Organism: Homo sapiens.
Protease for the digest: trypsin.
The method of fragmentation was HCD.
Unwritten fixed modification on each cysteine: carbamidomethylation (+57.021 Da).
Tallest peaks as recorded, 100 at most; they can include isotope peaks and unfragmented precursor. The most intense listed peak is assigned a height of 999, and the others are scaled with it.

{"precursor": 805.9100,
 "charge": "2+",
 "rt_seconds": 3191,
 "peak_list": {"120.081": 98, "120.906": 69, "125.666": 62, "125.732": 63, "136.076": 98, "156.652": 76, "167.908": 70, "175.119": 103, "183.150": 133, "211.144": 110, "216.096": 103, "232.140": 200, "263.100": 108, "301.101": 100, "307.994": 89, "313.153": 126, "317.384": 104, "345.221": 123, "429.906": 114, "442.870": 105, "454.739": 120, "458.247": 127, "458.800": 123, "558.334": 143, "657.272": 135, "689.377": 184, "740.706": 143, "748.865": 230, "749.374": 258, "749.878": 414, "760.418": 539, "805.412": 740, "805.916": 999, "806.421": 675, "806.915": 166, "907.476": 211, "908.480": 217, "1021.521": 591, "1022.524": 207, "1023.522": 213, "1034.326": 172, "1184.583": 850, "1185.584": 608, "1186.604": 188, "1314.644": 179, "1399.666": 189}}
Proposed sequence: LPSQYNFAMNVLGR as its M+1 isotope
Assignment confidence: high, 90%
Other contenders: none
Matched intensity: 71%; Cleavages seen: 11 of 13; Protein: Nuclear pore membrane glycoprotein 210 (NUP210, Q8TEM1); Protein's organism: Homo sapiens; Precursor neutral mass: 1609.805 Da (M+1 peak); Stretches of unproven order: S3-Q4, N10-V11
Fragment assignments: 805.916 (precursor 2+ isotope), 1184.583 (y10), 805.412 (precursor 2+), 806.421 (precursor 2+ 2nd isotope), 1185.584 (y10 isotope), 1021.521 (y9), 760.418 (y7), 748.865 (y13 2+), 908.480 (y8 isotope), 1023.522 (y9 2nd isotope), 907.476 (y8), 1022.524 (y9 isotope), 232.140 (y2), 1399.666 (y12), 689.377 (y6), 558.334 (y5), 183.150 (a2), 345.221 (y3), 211.144 (b2), 175.119 (y1), 216.096 (internal SQ), 120.081 (imm(F)), 136.076 (imm(Y))